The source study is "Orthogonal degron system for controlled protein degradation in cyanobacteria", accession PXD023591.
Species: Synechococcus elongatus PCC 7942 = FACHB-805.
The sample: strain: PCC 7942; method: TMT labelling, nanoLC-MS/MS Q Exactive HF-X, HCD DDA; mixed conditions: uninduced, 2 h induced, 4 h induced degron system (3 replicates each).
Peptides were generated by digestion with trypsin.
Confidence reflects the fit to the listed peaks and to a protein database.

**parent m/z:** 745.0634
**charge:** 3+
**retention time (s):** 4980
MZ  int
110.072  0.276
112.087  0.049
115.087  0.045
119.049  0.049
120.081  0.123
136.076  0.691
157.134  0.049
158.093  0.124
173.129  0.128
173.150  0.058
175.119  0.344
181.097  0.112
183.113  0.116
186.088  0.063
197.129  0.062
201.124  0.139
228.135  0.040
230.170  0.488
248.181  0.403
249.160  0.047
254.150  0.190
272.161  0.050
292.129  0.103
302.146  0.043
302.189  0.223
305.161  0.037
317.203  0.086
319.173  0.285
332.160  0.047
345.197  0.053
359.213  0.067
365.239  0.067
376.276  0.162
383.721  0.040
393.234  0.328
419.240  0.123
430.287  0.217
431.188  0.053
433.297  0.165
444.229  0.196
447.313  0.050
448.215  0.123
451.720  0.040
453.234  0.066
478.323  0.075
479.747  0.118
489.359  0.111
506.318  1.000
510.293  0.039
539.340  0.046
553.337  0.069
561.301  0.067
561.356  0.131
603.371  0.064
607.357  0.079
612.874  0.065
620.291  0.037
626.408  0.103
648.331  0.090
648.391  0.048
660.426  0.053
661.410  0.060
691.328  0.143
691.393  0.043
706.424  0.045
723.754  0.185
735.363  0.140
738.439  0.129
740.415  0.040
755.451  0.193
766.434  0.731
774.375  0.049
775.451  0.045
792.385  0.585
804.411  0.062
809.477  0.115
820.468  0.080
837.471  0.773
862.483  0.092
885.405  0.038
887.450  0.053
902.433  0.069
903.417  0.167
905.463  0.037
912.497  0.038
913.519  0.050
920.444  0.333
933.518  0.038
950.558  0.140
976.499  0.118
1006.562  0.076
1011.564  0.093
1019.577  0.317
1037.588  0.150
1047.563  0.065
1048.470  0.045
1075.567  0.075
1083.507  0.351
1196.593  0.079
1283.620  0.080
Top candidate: [+229.1629]-YLPYALSLYQGSSIEGSR (99%)
Mods: a TMT 6/10/11-plex tag on the N-terminus
Elemental formula: C99[13C]4H158N23[15N]O31
Calculated monoisotopic mass: 2232.1629 Da
Explained intensity: 63%
Bond coverage: 16 of 17
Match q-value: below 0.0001
Protein match: Uncharacterized protein (Synpcc7942_0862, Q31PX7)
Observed mass: 2232.168 Da
Residues the ladder does not order: G16-S17
Assignments: 175.119 [y1], 319.173 [y3], 448.215 [y4], 561.301 [y5], 648.331 [y6], 735.363 [y7], 792.385 [y8], 920.444 [y9], 1083.507 [y10], 1196.593 [y11], 1283.620 [y12], 393.234 [b1], 506.318 [b2], 603.371 [b3], 766.434 [b4], 837.471 [b5], 950.558 [b6], 1037.588 [b7], 158.093 [y1-NH3], 302.146 [y3-NH3], 431.188 [y4-NH3], 774.375 [y8-H2O], 902.433 [y9-H2O], 903.417 [y9-NH3], 451.720 [y9-H2O++], 1019.577 [b7-H2O], 365.239 [a1], 478.323 [a2], 738.439 [a4], 809.477 [a5], 173.129 [internal LS-CO], 183.113 [internal LS-H2O], 186.088 [internal QG], 201.124 [internal LS], 254.150 [internal ALS-H2O], 272.161 [internal ALS], 292.129 [internal YQ], 332.160 [internal PYA], 112.087 [imm R-NH3], 136.076 [imm Y], 230.170 [cleaved tag]
Further peaks fit a co-eluting peptide: [+229.1629]-M[+15.9949]QDAITAVINASDVQGK[+229.1629], charge 3, m/z 745.74; its peaks: 376.276 [y1], 433.297 [y2], 561.356 [y3], 620.291 [b3], 660.426 [y4], 691.328 [b4], 775.451 [y5], 804.411 [b5], 862.483 [y6], 905.463 [b6], 933.518 [y7], 976.499 [b7], 1047.563 [y8], 1075.567 [b8]